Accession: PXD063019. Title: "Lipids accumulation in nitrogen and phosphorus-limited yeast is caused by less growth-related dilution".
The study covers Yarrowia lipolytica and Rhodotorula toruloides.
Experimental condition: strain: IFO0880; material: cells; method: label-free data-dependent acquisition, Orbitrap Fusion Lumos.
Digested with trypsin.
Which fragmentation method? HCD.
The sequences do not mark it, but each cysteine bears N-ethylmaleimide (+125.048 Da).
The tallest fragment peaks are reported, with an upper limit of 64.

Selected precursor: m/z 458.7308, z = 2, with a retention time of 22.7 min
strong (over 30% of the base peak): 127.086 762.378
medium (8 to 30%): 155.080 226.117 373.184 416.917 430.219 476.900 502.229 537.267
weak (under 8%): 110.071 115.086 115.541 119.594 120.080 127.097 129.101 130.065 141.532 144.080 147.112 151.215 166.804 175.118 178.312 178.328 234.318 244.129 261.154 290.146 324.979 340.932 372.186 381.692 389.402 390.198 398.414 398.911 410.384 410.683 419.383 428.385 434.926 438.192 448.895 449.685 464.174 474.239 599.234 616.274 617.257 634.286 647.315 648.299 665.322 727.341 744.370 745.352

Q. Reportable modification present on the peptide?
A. No modifications to list.

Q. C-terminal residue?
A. Lysine (K).

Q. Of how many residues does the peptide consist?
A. It contains 8 residues.

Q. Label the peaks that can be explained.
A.
147.112 y_1 +K
261.154 y_2 +N
390.198 y_3 +E
537.267 y_4 +F
665.322 y_5 +Q
762.378 y_6 +P
381.692 y_6(2+)
430.219 y_7(2+) +P
155.080 b_2 +GP
129.101 y_1-H2O
244.129 y_2-NH3
372.186 y_3-H2O
647.315 y_5-H2O
648.299 y_5-NH3
744.370 y_6-H2O
745.352 y_6-NH3
373.184 y_6-NH3(2+)
127.086 a_2
226.117 PQ internal
502.229 PQFE internal
616.274 PQFEN internal
120.080 imm F

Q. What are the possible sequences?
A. GPPQFENK
Probability correct: 99%